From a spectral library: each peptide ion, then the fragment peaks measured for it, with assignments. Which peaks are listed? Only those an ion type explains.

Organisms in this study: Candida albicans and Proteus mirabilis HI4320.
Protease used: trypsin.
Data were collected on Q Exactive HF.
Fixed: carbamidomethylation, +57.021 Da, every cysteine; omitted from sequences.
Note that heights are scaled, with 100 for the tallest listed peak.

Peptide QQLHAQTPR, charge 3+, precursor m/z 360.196
158.093 <14> y1-17
175.119 <71> y1
239.114 <45> b2-18
240.098 <14> b2-17
255.145 <47> y2-17
272.172 <76> y2
352.199 <33> b3-18
355.193 <19> y6^2+
373.224 <26> y3
483.267 <11> y4-18
484.253 <31> y4-17
489.257 <14> b4-18
490.244 <16> b4-17
501.279 <46> y4
554.305 <10> y5-18
555.289 <17> y5-17
572.316 <100> y5
709.377 <17> y6
Chance of being right: 0.99

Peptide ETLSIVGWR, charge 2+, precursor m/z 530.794
158.093 <25> y1-17
159.092 <46> Imm-W
173.129 <43> internal-LS-28
175.119 <85> y1
183.114 <30> internal-LS-18
187.144 <14> internal-TL-28
201.124 <22> internal-LS
213.088 <39> b2-18
215.140 <33> internal-TL
231.098 <16> b2
326.173 <20> b3-18
344.174 <22> y2-17
361.197 <16> y2
401.193 <22> y3-17
418.222 <70> y3
500.266 <25> y4-17
517.291 <100> y4
630.373 <46> y5
717.406 <97> y6
830.490 <46> y7
Chance of being right: 0.99